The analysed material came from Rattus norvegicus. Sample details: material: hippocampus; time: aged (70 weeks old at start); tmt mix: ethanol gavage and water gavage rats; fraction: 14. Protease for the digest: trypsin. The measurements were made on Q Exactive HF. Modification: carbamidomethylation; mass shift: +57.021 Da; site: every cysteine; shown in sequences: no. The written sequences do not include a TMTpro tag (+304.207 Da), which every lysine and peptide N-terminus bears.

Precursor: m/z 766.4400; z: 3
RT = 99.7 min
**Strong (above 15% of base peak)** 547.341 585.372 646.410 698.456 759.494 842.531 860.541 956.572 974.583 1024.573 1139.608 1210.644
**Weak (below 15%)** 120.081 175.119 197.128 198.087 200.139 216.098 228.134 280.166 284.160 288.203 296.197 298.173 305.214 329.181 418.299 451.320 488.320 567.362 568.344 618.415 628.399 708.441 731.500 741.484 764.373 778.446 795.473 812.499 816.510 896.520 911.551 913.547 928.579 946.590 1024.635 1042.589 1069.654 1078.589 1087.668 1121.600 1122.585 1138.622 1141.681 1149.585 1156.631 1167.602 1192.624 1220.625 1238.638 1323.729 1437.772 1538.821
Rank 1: LEVLTNLAN(-nh3)ETNIPTVLR 0.60
Neutral mass: 2296.298 Da
Fragment ions: 646.41 is b(3); 759.49 is b(4); 585.37 is y(5); 547.34 is b(2); 1210.64 is y(11); 842.53 is b(5)-H2O; 1139.61 is y(10); 974.58 is b(6); 860.54 is b(5); 1024.57 is y(9)-H2O; 956.57 is b(6)-H2O; 698.46 is y(6); 1087.67 is b(7); 812.50 is y(7); 175.12 is y(1); 418.30 is b(1); 216.10 is TN internal; 1122.59 is y(10)-NH3; 913.55 is y(8); 1192.62 is y(11)-H2O; 568.34 is y(5)-NH3; 1141.68 is b(8)-NH3; 618.42 is a(3); 896.52 is y(8)-NH3; 1323.73 is y(12); 288.20 is y(2); 1437.77 is y(13); 200.14 is NL-CO internal; 1042.59 is y(9); 1069.65 is b(7)-H2O; 946.59 is a(6); 795.47 is y(7)-NH3; 488.32 is y(4); 329.18 is LTN internal; 298.17 is PTV internal; 1538.82 is y(14); 1121.60 is y(10)-H2O; 198.09 is TN-H2O internal; 731.50 is a(4); 305.21 is whole tag; 280.17 is PTV-H2O internal; 628.40 is b(3)-H2O; 228.13 is NL internal; 741.48 is b(4)-H2O; 567.36 is y(5)-H2O